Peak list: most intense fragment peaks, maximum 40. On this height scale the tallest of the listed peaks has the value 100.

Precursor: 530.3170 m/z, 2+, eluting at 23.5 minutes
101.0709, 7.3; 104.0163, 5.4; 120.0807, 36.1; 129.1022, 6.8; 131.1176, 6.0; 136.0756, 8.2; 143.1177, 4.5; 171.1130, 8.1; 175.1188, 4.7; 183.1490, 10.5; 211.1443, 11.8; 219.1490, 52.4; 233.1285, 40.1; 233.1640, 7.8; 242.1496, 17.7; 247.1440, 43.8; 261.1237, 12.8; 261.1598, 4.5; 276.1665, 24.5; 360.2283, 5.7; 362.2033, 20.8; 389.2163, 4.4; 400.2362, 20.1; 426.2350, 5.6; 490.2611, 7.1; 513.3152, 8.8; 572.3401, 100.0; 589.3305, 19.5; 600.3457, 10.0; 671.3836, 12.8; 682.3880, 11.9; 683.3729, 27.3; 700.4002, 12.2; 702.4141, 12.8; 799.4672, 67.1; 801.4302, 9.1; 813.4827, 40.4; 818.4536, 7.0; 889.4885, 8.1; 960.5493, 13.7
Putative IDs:
#1 VFLQPISQK [0.90]
PTMs: none; Formula: C50H82N12O13; Theoretical neutral mass: 1058.6124 Da; Mass error: +6.6 ppm; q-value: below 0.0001; From protein: RNA helicase (Amuc_0808, B2UQA6); Species: Akkermansia muciniphila; Precursor neutral mass: 1058.619 Da; Stretches of unproven order: P5-I6, S7-K9
Peaks accounted for: 101.0709 = imm(Q); 120.0807 = imm(F); 129.1022 = y1-H2O; 183.1490 = int PI-CO; 211.1443 = int PI; 219.1490 = a2; 233.1640 = int FL-CO; 242.1496 = int LQ; 247.1440 = b2; 261.1598 = int FL; 360.2283 = b3; 362.2033 = y3; 389.2163 = int FLQ; 426.2350 = int QPIS; 572.3401 = y5; 682.3880 = y6-H2O; 683.3729 = y6-NH3; 700.4002 = y6; 813.4827 = y7; 960.5493 = y8

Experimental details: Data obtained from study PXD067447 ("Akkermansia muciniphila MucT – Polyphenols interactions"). Organism: Akkermansia muciniphila ATCC BAA-835. Experimental condition: strain: MucT (ATCC BAA-835); material: cells; medium: basal medium; treatment: vehicle control; time: 21 h. Digestion was done with trypsin. The instrument in this experiment was Orbitrap Exploris 480; ions were fragmented by HCD.